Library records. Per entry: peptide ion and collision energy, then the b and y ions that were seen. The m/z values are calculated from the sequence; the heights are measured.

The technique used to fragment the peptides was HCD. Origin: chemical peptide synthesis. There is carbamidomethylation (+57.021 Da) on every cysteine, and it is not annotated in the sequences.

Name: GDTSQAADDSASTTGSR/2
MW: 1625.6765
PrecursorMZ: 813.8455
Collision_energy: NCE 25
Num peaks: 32
173.056 1 b2
175.119 4 y1
262.151 3 y2
274.103 11 b3
319.172 15 y3
361.135 6 b4
420.220 12 y4
441.202 1 y9(2+)
489.194 18 b5
521.268 13 y5
560.231 30 b6
608.300 29 y6
631.268 21 b7
633.781 14 y13(2+)
677.297 12 y14(2+)
679.337 16 y7
727.821 9 y15(2+)
746.295 8 b8
766.369 20 y8
861.322 6 b9
881.396 28 y9
948.354 5 b10
996.423 69 y10
1019.391 7 b11
1067.460 100 y11
1106.423 4 b12
1138.497 83 y12
1207.471 1 b13
1266.556 13 y13
1308.519 2 b14
1353.588 3 y14
1452.572 1 b16

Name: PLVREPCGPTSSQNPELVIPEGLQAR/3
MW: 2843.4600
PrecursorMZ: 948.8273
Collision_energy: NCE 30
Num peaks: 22
175.119 4 y1
211.144 8 b2
385.711 4 y7(2+)
466.314 4 b4
544.320 10 y5
595.356 8 b5
673.363 3 y6
705.346 2 b13(2+)
762.367 17 b14(2+)
770.416 100 y7
875.415 9 b16(2+)
883.500 35 y8
909.461 7 b8
931.957 9 b17(2+)
981.491 3 b18(2+)
982.568 26 y9
1006.514 9 b9
1095.652 9 y10
1107.562 4 b10
1194.594 3 b11
1321.747 23 y12
1523.727 14 b14

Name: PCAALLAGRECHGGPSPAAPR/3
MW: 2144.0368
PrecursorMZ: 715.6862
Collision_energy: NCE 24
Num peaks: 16
258.091 52 b2
329.128 33 b3
400.165 30 b4
473.746 16 y10(2+)
513.249 36 b5
668.816 22 b12(2+)
697.327 40 b13(2+)
724.844 38 y14(2+)
725.838 36 b14(2+)
760.363 84 y15(2+)
809.426 36 y9
816.905 82 y16(2+)
873.447 51 y17(2+)
908.965 52 y18(2+)
944.484 100 y19(2+)
1024.499 33 y20(2+)